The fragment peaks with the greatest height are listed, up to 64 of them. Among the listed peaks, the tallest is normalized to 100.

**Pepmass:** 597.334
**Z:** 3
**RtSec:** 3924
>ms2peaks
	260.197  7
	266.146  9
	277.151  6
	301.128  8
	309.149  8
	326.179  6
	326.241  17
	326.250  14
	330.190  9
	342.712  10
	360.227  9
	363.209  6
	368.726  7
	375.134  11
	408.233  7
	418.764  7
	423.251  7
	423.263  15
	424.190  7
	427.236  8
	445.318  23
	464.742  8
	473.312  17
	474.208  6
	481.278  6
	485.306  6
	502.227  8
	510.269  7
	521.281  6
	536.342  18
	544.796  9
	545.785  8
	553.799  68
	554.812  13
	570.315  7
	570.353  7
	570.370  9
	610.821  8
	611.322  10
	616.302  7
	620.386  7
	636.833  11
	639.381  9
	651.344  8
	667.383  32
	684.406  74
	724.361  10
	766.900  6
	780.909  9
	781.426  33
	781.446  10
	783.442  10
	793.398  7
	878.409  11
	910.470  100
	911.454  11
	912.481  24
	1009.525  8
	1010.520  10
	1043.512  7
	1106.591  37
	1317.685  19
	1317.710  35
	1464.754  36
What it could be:
#1 IVLFPNPVENMLYIK [99%]
Formula: C86H136N18O21S | Intensity explained: 61% | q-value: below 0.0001 | Residues whose order the peaks leave open: I1-L3, P7-V8, I14-K15
What each peak is: y2 (260.197), y3 (423.263), y4 (536.342), y5 (667.383), y6 (781.426), y7 (910.470), y9 (1106.591), y9(2+) (553.799), y10(2+) (610.821), y11 (1317.685), y12 (1464.754), b3 (326.241), b4 (473.312), b5 (570.370), b6 (684.406), y9-H2O(2+) (544.796), y12-NH3(2+) (724.361), y13-NH3(2+) (780.909), a4 (445.318), int. VLF (360.227), int. ENM (375.134), int. MLYI (521.281), y10(2+)+i (611.322)

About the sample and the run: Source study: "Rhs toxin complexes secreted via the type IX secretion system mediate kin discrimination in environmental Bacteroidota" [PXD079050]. The sample is from Chryseobacterium nematophagum. The sample: material: culture supernatant (secreted proteins); genotype: wild type; time: overnight culture; extract: TCA precipitation. Cleaved with trypsin. The mass spectrometer was timsTOF HT.